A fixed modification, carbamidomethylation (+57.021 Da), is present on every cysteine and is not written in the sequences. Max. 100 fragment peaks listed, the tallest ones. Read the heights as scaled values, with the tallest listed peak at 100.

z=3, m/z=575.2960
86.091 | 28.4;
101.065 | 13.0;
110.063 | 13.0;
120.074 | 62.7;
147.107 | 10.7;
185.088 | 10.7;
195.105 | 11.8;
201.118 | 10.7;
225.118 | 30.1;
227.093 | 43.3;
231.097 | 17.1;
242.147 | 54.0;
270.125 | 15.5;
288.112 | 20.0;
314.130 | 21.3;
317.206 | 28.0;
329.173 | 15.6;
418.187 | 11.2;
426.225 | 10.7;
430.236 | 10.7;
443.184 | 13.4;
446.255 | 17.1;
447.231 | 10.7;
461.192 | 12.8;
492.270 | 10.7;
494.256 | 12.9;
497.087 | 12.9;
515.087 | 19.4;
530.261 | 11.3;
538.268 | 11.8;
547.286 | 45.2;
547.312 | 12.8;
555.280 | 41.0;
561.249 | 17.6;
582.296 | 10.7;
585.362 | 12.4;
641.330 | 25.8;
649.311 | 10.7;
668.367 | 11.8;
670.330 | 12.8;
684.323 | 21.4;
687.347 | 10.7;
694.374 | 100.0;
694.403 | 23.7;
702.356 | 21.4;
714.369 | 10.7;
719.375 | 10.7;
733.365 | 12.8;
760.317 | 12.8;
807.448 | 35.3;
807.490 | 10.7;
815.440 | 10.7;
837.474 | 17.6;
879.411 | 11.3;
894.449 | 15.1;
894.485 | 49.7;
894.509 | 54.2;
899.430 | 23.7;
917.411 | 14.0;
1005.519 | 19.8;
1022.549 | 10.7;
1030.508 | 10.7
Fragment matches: 225.118: b2-NH3 | 242.147: b2 | 314.130: SPE internal | 426.225: b4 | 446.255: y4 | 547.312: y5 | 555.280: b5 | 641.330: y11-NH3^2+ | 684.323: b6-H2O | 694.374: y6 | 702.356: b6 | 733.365: y13-NH3^2+ | 807.448: y7 | 894.485: y8 | 899.430: b8-H2O | 1005.519: y9-NH3 | 1022.549: y9 | 1030.508: b9
Proposed sequence: LQSPEFQSLFTEGLK
Estimated probability: 99%
Formula: C79H122N18O25
Theoretical neutral mass: 1722.8829 Da
Matched intensity: 40%
Source protein: CCA tRNA nucleotidyltransferase 1, mitochondrial (TRNT1, Q96Q11)
Position in protein: 32-46
Species: Homo sapiens
Observed mass: 1722.866 Da

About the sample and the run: The sample was sourced from Homo sapiens. Conditions of this sample: strain: induced pluripotent stem cell line 606A1, passage 46; material: cell lysate. Enzymatic digestion was performed using trypsin. MS/MS acquired on TripleTOF 5600.